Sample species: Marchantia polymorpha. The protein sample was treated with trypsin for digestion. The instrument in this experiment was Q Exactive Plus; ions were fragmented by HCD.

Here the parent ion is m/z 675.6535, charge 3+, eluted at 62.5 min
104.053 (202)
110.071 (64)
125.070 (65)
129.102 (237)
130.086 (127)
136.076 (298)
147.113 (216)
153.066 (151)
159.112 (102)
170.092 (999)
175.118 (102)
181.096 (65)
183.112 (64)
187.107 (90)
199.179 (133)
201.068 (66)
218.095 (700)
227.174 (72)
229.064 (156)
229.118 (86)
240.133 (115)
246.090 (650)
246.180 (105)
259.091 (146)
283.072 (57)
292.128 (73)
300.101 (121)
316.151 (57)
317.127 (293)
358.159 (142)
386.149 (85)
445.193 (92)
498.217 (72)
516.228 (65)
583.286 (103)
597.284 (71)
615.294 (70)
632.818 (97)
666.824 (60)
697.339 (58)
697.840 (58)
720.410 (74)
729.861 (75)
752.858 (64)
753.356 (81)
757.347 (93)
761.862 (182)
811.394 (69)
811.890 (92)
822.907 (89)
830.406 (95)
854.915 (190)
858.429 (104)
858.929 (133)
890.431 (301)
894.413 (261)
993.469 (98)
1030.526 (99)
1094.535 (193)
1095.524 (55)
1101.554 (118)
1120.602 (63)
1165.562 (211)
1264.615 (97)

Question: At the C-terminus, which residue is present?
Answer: Lysine, written K.

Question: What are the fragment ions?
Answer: y1 +K 147.113, y2 +V 246.180, y6 757.347, y7 +H 894.413, y8 +V 993.469, y9 +T 1094.535, y10 +A 1165.562, y10^2+ 583.286, y11 +V 1264.615, y11^2+ 632.818, y12^2+ +E 697.339, y13^2+ +E 761.862, y14^2+ +V 811.394, y15^2+ +S 854.915, y16^2+ +A 890.431, b2 +NM 246.090, b3 +A 317.127, y1-H2O 129.102, y1-NH3 130.086, y9-CH4SO 1030.526, y13-CH4SO^2+ 729.861, y13-H2O^2+ 752.858, y13-NH3^2+ 753.356, y15-CH4SO^2+ 822.907, y16-CH4SO^2+ 858.429, b2-NH3 229.064, b3-NH3 300.101, b4-H2O 386.149, a2 218.095, int(SV-CO) 159.112, int(SV) 187.107, int(VE) 229.118, int(EE) 259.091, int(SVE) 316.151, int(VEE) 358.159, int(SVEE) 445.193, Imm-M 104.053, Imm-H 110.071, Imm-Y 136.076, y12^2+ isotope 697.840, y14^2+ isotope 811.890, y16-CH4SO^2+ isotope 858.929

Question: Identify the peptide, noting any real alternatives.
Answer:
1. NMASVEEVATVHNM(+15.99)SYVK (firm)